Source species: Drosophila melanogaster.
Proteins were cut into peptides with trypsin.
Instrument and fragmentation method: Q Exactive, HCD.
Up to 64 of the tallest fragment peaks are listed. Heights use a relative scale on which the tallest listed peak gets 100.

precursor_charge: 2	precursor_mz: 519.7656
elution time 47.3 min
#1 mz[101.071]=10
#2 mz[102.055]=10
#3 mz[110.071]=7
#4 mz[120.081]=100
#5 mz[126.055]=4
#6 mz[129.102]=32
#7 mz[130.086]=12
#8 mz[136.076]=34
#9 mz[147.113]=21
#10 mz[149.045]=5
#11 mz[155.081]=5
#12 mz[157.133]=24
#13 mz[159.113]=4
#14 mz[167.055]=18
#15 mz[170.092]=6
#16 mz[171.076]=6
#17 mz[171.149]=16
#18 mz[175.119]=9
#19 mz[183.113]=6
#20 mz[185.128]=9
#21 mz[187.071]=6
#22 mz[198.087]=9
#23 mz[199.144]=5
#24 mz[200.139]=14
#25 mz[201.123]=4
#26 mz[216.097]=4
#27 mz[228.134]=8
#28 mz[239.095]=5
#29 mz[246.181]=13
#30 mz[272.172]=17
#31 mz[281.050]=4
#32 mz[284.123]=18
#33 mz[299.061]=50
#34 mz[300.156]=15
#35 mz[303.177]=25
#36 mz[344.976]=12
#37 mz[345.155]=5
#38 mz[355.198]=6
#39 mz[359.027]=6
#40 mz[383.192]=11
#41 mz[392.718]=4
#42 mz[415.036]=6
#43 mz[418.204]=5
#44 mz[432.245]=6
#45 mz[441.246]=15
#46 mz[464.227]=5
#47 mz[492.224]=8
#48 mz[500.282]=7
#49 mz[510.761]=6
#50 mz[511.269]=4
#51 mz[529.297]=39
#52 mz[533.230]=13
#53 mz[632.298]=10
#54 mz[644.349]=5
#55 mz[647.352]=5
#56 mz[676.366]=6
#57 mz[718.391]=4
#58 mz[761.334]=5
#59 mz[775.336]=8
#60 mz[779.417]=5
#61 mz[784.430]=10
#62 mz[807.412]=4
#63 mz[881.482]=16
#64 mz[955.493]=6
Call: QSFFPGEVK [99%]
Modifications: none; Chemical formula: C49H71N11O14; Share of listed intensity explained: 41%; From protein: Serine/threonine-protein kinase PITSLRE (Pitslre, Q9VPC0); Order taken from the database: Q1-S2, G6-E7
Fragment assignments: 101.071 -> a1; 102.055 -> imm(E); 120.081 -> imm(F); 129.102 -> y1-H2O; 130.086 -> y1-NH3; 147.113 -> y1; 198.087 -> b2-H2O; 216.097 -> b2; 246.181 -> y2; 284.123 -> PGE internal; 345.155 -> b3-H2O; 383.192 -> PGEV internal; 432.245 -> y4; 492.224 -> b4-H2O; 510.761 -> prec-H2O²⁺; 529.297 -> y5; 676.366 -> y6; 775.336 -> b7-H2O